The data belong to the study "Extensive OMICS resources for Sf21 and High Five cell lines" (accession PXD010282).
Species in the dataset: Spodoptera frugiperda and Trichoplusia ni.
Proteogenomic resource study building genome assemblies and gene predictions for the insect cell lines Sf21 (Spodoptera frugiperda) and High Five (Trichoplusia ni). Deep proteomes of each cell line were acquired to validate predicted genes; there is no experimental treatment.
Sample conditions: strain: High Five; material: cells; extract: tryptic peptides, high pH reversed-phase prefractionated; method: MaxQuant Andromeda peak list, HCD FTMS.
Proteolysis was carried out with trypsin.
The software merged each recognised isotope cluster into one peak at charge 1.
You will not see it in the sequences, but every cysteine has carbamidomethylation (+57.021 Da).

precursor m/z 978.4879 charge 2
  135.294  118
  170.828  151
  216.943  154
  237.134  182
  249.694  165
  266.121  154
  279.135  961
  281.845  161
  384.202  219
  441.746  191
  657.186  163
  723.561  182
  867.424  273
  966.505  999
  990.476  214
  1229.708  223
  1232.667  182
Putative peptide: VHFPDSIAVPGAGGIVCPY - fairly confident
Elemental formula: C90H134N22O25S | Calculated monoisotopic mass: 1954.9611 Da | Mass error: +0.1 ppm | Cleavages seen: 5 of 18 | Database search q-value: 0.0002 | Protein: SFRICE_003952 (SFRICE_003952, A0A2H1WJM7) | Protein positions: 89-107
Ions assigned: b2 237.13 | y2 279.14 | b3 384.20 | b8 867.42 | b9 966.51 | y10 990.48